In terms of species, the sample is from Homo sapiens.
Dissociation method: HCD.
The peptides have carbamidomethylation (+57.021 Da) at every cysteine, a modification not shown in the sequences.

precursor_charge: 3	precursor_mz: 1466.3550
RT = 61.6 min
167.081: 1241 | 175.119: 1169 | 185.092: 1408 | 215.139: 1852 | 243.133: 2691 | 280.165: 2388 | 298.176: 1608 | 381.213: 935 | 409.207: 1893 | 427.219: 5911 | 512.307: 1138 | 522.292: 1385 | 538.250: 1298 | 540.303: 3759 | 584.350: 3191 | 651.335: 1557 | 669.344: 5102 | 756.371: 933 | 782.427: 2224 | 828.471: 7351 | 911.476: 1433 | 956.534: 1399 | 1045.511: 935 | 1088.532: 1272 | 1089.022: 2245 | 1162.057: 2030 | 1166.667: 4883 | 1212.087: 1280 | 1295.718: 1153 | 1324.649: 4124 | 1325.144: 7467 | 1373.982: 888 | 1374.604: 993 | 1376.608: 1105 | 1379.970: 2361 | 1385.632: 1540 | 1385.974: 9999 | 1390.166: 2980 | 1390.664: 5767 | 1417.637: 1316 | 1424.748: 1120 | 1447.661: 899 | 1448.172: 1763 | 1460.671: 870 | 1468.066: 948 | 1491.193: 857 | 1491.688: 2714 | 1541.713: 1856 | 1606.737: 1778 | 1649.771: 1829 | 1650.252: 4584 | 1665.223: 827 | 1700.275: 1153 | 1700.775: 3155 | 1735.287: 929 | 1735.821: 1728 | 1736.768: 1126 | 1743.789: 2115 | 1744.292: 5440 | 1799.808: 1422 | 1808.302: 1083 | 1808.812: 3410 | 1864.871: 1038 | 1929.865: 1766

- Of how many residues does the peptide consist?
  Number of residues: 39.

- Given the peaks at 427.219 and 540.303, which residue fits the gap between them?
  Delta = 113.084; match: leucine or isoleucine (L/I) (residue mass 113.084).

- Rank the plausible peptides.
  1. LEPSLELESTSETSDMPEVFSSHESSHEEPLQPFPQLAR (0.99)

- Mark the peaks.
  internal PS-H2O at 167.081, y1 at 175.119, internal PS at 185.092, a2 at 215.139, b2 at 243.133, internal PSL-H2O at 280.165, internal PSL at 298.176, b4-H2O at 409.207, b4 at 427.219, a5 at 512.307, b5-H2O at 522.292, b5 at 540.303, y5 at 584.350, b6-H2O at 651.335, b6 at 669.344, b7 at 782.427, y7 at 828.471, b8 at 911.476, y8 at 956.534, y19++ at 1088.532, y20++ at 1162.057, y10 at 1166.667, y11 at 1295.718, y23++ at 1324.649, y23++ 13C at 1325.144, y24++ at 1390.166, y24++ 13C at 1390.664, y12 at 1424.748, y25++ at 1447.661, y25++ 13C at 1448.172, prec-NH3+++ at 1460.671, y26++ at 1491.193, y26++ 13C at 1491.688, y27++ at 1541.713, y29++ at 1649.771, y30++ at 1700.275, y30++ 13C at 1700.775, y31-NH3++ at 1735.287, y31++ at 1743.789, y31++ 13C at 1744.292, y32-NH3++ at 1799.808, y32++ at 1808.302, y32++ 13C at 1808.812, y33++ at 1864.871

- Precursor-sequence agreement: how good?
  Calculated m/z: 1466.3516; error: +2.3 ppm.

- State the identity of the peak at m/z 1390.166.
  m/z 1390.166 is y24++: the last 24 residues (MPEVFSSHESSHEEPLQPFPQLAR), charge 2+.

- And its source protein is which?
  Protein phosphatase Slingshot homolog 3 (SSH3, Q8TE77), residues 544 to 582.